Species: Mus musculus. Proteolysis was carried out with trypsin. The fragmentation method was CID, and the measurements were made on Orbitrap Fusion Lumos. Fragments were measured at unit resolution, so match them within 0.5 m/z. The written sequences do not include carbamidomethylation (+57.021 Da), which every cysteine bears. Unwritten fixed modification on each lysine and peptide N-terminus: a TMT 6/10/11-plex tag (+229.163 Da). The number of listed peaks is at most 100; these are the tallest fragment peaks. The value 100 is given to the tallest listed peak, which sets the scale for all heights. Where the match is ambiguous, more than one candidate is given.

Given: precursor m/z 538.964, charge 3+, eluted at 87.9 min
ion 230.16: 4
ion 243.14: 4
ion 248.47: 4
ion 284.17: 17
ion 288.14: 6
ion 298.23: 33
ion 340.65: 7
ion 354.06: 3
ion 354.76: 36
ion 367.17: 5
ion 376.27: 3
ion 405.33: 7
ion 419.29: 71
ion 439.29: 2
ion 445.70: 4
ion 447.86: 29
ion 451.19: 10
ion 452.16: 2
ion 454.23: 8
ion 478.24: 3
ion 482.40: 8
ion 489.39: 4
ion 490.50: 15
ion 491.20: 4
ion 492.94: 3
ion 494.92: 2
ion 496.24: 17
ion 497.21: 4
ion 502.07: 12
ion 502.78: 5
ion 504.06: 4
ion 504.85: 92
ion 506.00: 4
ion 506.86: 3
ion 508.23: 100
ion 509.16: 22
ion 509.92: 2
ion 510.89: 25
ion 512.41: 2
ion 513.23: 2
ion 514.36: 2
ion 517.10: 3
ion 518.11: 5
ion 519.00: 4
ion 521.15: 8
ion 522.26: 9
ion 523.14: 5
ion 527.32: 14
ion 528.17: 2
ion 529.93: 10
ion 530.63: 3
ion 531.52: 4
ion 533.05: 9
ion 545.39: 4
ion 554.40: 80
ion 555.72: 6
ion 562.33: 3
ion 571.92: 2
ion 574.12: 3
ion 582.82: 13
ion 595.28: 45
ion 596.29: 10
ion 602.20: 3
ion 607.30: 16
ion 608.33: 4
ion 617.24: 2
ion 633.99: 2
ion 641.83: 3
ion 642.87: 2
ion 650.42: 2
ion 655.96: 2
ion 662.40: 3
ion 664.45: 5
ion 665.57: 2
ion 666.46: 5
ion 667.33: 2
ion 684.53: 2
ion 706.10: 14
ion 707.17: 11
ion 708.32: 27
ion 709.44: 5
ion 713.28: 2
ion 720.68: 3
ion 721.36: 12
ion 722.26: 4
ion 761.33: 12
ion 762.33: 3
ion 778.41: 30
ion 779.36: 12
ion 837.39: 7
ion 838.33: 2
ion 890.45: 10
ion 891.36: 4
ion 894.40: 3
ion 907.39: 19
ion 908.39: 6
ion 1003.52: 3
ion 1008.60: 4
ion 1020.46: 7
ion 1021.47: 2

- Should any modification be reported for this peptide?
  No, none to report.

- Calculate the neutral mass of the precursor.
  1613.870 Da [(m/z − 1.00728) × 3].

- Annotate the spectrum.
  y2 +LR: 288.14
y3 +Y: 451.19
y4 +G: 508.23
y5 +V: 607.30
y6 +N: 721.36
y7 +G: 778.41
y8 +E: 907.39
y8++: 454.23
y9 +L: 1020.46
y9++: 510.89
b1 +H: 367.17
b2 +E: 496.24
b3 +V: 595.28
b3++: 298.23
b4 +L: 708.32
b4++: 354.76
b5 +E: 837.39
b5++: 419.29
b6 +G: 894.40
b6++: 447.86
b7++ +N: 504.85
b8++ +V: 554.40
b9++ +G: 582.82
y7-NH3: 761.33
b2-H2O: 478.24
prec-H2O+++: 533.05
y3 isotope: 452.16
b2 isotope: 497.21
y4 isotope: 509.16
b3 isotope: 596.29
y5 isotope: 608.33
b4 isotope: 709.44
y6 isotope: 722.26
y7-NH3 isotope: 762.33
y7 isotope: 779.36
b5 isotope: 838.33
y8 isotope: 908.39
y9 isotope: 1021.47

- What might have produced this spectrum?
  HEVLEGNVGYLR
Certainty: confident

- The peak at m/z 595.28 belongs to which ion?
  The ion at m/z 595.28 is b3, corresponding to the first 3 residues (HEV), charge 1+.

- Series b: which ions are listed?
  b1, b2, b3, b4, b5, b6, b7, b8 and b9.

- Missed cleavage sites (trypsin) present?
  The peptide contains none.

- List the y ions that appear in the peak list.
  y2, y3, y4, y5, y6, y7, y8 and y9.